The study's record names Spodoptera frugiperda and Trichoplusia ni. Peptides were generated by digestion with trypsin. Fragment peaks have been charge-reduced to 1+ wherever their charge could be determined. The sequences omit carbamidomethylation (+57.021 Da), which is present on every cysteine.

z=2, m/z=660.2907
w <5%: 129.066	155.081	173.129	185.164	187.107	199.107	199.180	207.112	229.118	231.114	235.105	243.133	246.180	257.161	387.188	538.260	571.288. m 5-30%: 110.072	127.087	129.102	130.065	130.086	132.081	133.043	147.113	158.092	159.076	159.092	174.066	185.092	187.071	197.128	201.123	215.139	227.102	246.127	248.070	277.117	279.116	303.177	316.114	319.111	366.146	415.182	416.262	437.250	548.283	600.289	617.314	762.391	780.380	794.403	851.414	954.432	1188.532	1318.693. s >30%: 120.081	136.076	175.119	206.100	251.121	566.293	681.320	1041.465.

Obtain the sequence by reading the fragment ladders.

The neutral mass of the precursor (m/z 660.2907, 2+) is 1318.567 Da.

Reading from the C-terminal end, the y series starts at water plus a proton (19.018):
y1 175.119: +156.101 = R
y3 437.250: +262.131 = a gap, perhaps V + Y
y4 566.293: +129.043 = E
y5 681.320: +115.027 = D
y6 794.403: +113.083 = L/I
y7 954.432: +160.029 = C(+57.02)
y8 1041.465: +87.033 = S
y9 1188.532: +147.067 = F
How far from the last y ion to MH+? 131.04 = M

For the b series, read from the N-terminus and start from a proton (1.007):
b2 279.116: +278.109 = a gap, perhaps D + Y, or F + M
b3 366.146: +87.030 = S

So far the sequence reads MFSCLDE[262.131]R, with masses in place of the unread parts. Leu and Ile weigh the same, so both are written L.

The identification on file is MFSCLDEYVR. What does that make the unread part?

262.131 Da is YV, whose residues add up to 262.132.
Total: 1318.569 Da calculated, 1318.567 Da from the precursor.

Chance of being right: 0.99
Fragment matches:
immonium F: 120.081
immonium C(cam): 133.043
immonium Y: 136.076
y1-17: 158.092
y1: 175.119
internal LD-28: 201.123
internal LD: 229.118
internal SC: 248.070
a2: 251.121
y2-17: 257.161
b2: 279.116
b3: 366.146
y3: 437.250
y4-18: 548.283
y4: 566.293
y5: 681.320
y6: 794.403
y7: 954.432
y8: 1041.465
y9: 1188.532